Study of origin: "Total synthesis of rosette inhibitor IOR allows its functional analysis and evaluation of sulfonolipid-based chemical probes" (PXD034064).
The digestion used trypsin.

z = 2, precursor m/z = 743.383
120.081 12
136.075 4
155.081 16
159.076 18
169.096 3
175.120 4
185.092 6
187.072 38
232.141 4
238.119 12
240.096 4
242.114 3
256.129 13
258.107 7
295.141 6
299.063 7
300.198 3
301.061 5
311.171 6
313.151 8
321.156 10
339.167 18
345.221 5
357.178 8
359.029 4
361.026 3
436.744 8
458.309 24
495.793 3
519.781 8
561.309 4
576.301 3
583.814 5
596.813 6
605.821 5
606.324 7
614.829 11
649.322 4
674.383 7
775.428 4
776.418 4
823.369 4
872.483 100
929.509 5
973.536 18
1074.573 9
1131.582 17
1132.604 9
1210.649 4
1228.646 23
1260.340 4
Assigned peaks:
872.483,y8
187.072,b2
458.309,y4
1228.646,y12
159.076,a2
973.536,y9
1131.582,y11
155.081,int. PG
256.129,int. PGT
238.119,int. PGT-H2O
614.829,y12 2+
1074.573,y10
436.744,y8 2+
357.178,int. PGTT
606.324,y12-NH3 2+
674.383,y6
258.107,b3
605.821,y12-H2O 2+
345.221,y3
1210.649,y12-H2O
232.141,y2
775.428,y7
175.120,y1
240.096,b3-H2O
169.096,int. AP
Best hit: DAAPGTTPTTDLLGR [99%]
Modified residues: none | Formula: C62H104N18O24 | Explained intensity: 70% | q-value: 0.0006 | Neutral mass: 1484.751 Da